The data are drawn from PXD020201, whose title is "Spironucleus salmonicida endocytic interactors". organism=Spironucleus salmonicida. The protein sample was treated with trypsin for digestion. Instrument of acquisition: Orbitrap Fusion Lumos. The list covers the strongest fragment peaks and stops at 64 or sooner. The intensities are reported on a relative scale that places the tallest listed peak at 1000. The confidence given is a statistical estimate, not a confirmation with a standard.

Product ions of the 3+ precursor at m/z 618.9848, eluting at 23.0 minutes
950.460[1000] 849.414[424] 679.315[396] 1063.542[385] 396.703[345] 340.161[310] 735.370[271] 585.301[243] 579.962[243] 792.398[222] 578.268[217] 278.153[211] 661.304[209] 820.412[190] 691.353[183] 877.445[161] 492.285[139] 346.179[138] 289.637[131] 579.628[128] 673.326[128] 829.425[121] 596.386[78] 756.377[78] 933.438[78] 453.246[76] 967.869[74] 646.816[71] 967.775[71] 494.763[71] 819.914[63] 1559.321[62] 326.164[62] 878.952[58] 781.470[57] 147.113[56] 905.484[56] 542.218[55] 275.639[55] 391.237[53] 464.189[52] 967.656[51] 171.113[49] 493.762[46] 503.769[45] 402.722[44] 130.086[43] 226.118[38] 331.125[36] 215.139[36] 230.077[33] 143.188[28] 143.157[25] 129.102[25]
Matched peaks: 147.113 y1, 278.153 y2, 391.237 y3, 492.285 y4, 735.370 y7, 849.414 y8, 950.460 y9, 1063.542 y10, 877.445 y16++, 585.301 y16+++, 679.315 b6, 340.161 b6++, 792.398 b7, 396.703 b7++, 905.484 b8, 453.246 b8++, 503.769 b9++, 646.816 b12++, 129.102 y1-H2O, 130.086 y1-NH3, 933.438 y9-NH3, 756.377 y14-NH3++, 819.914 y15-H2O++, 820.412 y15-NH3++, 661.304 b6-H2O, 494.763 b9-H2O++, 673.326 b13-H2O++, 171.113 a2, 215.139 IT internal, 226.118 PQ internal, 230.077 ND internal, 331.125 TND internal, 346.179 TIM internal, 578.268 PQNTH internal, 691.353 PQNTHL internal
Call: TPQNTHLITNDGATIMK
Estimated probability: 0.95
PTMs: none
Formula: C78H131N23O27S
Theoretical neutral mass: 1853.9305 Da
Share of listed intensity explained: 81%
Bond coverage: 11 of 16
Protein: TCP-1 chaperonin subunit alpha (SS50377_18986, V6LAZ6)
Species: Spironucleus salmonicida
Precursor neutral mass: 1853.933 Da
Residues the ladder does not order: P2-H6, D11-G12